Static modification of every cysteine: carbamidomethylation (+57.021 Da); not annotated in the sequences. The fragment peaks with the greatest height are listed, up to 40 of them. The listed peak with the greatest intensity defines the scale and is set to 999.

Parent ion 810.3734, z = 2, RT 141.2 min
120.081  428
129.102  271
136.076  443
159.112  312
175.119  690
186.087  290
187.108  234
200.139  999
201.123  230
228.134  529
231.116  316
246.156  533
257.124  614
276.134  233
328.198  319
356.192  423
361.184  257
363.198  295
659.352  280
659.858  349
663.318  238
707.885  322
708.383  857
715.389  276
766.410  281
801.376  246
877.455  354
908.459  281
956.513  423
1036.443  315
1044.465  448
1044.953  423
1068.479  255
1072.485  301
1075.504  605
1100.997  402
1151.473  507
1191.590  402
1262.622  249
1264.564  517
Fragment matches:
y(1) 175.119
b(3) 186.087
b(4) 257.124
a(5) 328.198
b(5) 356.192
y(3) 361.184
prec-H2O^2 801.376
y(8) 1036.443
y(9) 1151.473
y(10) 1264.564
Leading candidate: GGAAVLDWM(+15.99)VQDGER, probability 0.90
Modifications: oxidation on M9; Molecular formula: C68H106N20O24S; Calculated monoisotopic mass: 1618.7410 Da; Precursor error: -5.4 ppm; Matched intensity: 27%; Bond coverage: 7 of 14; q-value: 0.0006; Residues whose order the peaks leave open: G1-A3, W8-D12, G13-E14

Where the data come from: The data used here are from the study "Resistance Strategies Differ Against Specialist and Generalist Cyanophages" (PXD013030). Recorded for this sample: organism: Synechococcus; treatment: cyanophage infection. The proteins were cleaved with trypsin. Instrument: Q Exactive (fragmentation by HCD).